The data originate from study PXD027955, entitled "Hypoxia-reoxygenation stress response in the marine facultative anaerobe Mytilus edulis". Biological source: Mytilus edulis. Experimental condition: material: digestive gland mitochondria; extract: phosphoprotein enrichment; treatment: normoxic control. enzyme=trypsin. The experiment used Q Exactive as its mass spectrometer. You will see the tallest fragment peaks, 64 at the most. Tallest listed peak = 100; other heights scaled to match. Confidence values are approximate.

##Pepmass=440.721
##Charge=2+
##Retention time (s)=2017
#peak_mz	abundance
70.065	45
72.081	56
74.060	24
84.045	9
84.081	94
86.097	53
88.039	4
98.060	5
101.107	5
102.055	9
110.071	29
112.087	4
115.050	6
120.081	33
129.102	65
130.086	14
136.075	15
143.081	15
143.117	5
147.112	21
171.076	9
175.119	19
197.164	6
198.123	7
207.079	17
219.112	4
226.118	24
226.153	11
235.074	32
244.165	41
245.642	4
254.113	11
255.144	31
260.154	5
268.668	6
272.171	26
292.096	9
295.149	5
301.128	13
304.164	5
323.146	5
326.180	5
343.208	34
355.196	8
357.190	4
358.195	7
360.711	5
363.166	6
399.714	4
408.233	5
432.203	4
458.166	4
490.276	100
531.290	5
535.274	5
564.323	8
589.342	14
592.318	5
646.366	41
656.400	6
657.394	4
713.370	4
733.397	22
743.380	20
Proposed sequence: M(+15.99)SGVFAPR - 0.99
PTMs: oxidation on M1
Bond coverage: 7 of 7
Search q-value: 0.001
Source protein: 40S ribosomal protein S4 (MEDL_13267, A0A8S3QPG8)
Location: 24-31
Protein's organism: Mytilus edulis
Observed mass: 879.427 Da
Order not fixed by the main ion series: none
Peak assignments: 175.119 = y1, 272.171 = y2, 343.208 = y3, 490.276 = y4, 245.642 = y4++, 589.342 = y5, 646.366 = y6, 733.397 = y7, 235.074 = b2, 292.096 = b3, 255.144 = y2-NH3, 326.180 = y3-NH3, 358.195 = y7-H2O++, 171.076 = b2-CH4SO, 207.079 = a2, 432.203 = parent-NH3++, 219.112 = FA internal, 304.164 = GVF internal, 70.065 = immonium P, 72.081 = immonium V, 112.087 = immonium R-NH3, 120.081 = immonium F